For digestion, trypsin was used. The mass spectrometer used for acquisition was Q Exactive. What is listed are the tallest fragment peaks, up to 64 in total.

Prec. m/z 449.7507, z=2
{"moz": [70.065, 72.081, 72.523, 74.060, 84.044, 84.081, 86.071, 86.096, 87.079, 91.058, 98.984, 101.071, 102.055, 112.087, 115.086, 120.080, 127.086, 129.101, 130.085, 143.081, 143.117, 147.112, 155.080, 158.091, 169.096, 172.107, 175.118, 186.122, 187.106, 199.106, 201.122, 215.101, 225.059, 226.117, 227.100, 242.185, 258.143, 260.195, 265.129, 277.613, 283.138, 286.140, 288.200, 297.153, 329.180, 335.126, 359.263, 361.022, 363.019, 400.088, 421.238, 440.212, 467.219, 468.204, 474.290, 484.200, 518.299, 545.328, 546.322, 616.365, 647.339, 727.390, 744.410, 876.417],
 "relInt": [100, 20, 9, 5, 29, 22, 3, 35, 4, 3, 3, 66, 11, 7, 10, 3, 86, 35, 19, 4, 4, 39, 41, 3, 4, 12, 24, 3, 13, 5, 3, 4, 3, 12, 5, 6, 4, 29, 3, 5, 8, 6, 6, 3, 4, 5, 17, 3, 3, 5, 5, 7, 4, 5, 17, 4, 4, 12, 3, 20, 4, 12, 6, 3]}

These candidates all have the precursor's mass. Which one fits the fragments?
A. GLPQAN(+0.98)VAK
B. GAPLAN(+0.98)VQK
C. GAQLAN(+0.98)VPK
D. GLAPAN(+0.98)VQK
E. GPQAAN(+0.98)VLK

Option E: GPQAAN(+0.98)VLK.

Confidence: 99%
Marked peaks:
ion	m/z
imm(P)	70.065
a2	127.086
imm(Q)	101.071
b2	155.080
y1	147.112
imm(L/I)	86.096
y1-H2O	129.101
y2	260.195
imm(Q-NH3)	84.044
imm(K-NH3)	84.081
y6	616.365
imm(V)	72.081
y1-NH3	130.085
y4	474.290
y3	359.263
internal N(+0.98)V-CO	187.106
internal PQ	226.117
y5	545.328
y7-NH3	727.390
internal AA-CO	115.086
b3	283.138
y2-H2O	242.185
internal AN(+0.98)V	286.140
y8++	421.238
internal AA	143.081
internal N(+0.98)V	215.101
b3-H2O	265.129
internal PQA	297.153